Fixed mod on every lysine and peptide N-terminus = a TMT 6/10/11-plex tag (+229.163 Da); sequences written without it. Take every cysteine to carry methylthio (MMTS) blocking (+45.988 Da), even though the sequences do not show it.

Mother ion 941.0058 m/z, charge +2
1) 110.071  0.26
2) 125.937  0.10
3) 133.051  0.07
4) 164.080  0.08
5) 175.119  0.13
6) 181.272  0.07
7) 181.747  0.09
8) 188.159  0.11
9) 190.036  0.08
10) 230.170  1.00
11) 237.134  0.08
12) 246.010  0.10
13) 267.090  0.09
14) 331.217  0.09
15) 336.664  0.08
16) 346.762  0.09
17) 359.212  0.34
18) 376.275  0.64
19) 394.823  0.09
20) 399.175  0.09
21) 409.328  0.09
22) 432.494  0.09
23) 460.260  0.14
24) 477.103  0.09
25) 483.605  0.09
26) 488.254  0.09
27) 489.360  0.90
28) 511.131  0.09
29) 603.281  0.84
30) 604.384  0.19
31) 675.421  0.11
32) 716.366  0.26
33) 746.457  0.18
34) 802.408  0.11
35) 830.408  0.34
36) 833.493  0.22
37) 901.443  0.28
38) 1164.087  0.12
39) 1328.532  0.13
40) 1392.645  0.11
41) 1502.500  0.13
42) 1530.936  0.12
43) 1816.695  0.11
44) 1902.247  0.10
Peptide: EEDLNAFSAADLK
Match confidence: very high
Molecular formula: C77[13C]8H135N17[15N]2O28
Precursor mass error: +2.0 ppm
Backbone bonds with an ion: 12 of 12
Protein match: Leukotriene A(4) hydrolase (LTA4H, G1SP54)
Residues: 481-493
Taxon: Oryctolagus cuniculus
Order not shown by the fragments: none
Ion assignments:
230.170 → intact tag
489.360 → y2
603.281 → b3
376.275 → y1
830.408 → b5
359.212 → b1
901.443 → b6
716.366 → b4
833.493 → y6
604.384 → y3
746.457 → y5
460.260 → a2
1392.645 → b11
802.408 → a5
675.421 → y4
331.217 → a1
488.254 → b2

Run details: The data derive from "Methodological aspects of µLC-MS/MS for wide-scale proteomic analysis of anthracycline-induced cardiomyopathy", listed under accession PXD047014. Source organism: Oryctolagus cuniculus. Recorded for this sample: strain: New Zealand White; material: left ventricular myocardium; tmt channels: daunorubicin-treated and saline control, 3 animals each. The protein sample was treated with trypsin for digestion. Fragmentation was carried out by HCD, with Q Exactive as the instrument.